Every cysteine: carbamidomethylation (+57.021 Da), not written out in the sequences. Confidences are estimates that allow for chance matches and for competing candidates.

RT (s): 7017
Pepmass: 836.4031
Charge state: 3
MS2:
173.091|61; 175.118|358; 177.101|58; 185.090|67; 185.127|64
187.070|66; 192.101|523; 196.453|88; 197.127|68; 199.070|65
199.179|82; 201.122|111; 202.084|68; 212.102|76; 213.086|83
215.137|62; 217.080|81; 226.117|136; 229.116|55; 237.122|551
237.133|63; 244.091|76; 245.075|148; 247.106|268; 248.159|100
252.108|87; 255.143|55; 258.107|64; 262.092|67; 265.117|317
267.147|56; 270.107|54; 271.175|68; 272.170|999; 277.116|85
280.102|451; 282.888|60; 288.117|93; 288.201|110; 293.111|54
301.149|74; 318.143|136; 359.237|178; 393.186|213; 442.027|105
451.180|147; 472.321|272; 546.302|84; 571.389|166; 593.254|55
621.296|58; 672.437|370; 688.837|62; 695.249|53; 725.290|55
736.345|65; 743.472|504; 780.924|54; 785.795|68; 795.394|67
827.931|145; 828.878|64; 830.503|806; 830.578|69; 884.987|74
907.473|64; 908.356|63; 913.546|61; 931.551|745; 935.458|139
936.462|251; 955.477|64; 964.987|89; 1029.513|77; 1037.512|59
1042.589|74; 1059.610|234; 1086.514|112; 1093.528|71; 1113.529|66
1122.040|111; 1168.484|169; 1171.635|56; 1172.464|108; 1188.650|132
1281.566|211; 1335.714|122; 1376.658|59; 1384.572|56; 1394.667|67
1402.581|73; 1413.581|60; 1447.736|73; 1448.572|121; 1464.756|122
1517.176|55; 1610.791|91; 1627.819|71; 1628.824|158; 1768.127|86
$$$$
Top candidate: YTADEDGKYEFEQTSATVLALR
How sure: 99%
Modifications: none
Molecular formula: C110H167N27O40
Monoisotopic mass: 2506.1864 Da
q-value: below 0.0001
Protein's organism: Sparus aurata
Observed mass: 2506.187 Da
Order not fixed by the main ion series: Y1-T2, E5-D6, G7-K8
Fragment annotation: [(175.12, "y1 +R"), (288.20, "y2 +L"), (359.24, "y3 +A"), (472.32, "y4 +L"), (571.39, "y5 +V"), (672.44, "y6 +T"), (743.47, "y7 +A"), (830.50, "y8 +S"), (931.55, "y9 +T"), (1059.61, "y10 +Q"), (1188.65, "y11 +E"), (1335.71, "y12 +F"), (1464.76, "y13 +E"), (1627.82, "y14 +Y"), (1086.51, "y19^2"), (1122.04, "y20^2 +A"), (265.12, "b2 +YT"), (451.18, "b4 +AD"), (695.25, "b6 +ED"), (1172.46, "b10"), (1448.57, "b12 +FE"), (271.18, "y2-NH3"), (913.55, "y9-H2O"), (1042.59, "y10-NH3"), (1171.64, "y11-NH3"), (1447.74, "y13-NH3"), (1610.79, "y14-NH3"), (955.48, "y17-H2O^2"), (1113.53, "y20-NH3^2"), (247.11, "b2-H2O"), (318.14, "b3-H2O"), (237.12, "a2"), (173.09, "internal TA"), (185.13, "internal LA"), (187.07, "internal AD"), (201.12, "internal TV"), (217.08, "internal DE-CO"), (245.08, "internal DE"), (258.11, "internal EQ"), (270.11, "internal TAD-H2O"), (277.12, "internal EF"), (288.12, "internal TAD"), (293.11, "internal YE"), (301.15, "internal DGK")]

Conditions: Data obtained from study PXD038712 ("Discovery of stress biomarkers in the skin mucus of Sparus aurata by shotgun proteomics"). Organism of origin: Sparus aurata. Sample conditions: material: skin mucus; treatment: repeated net-handling. Cleavage enzyme: trypsin. Which instrument? Q Exactive.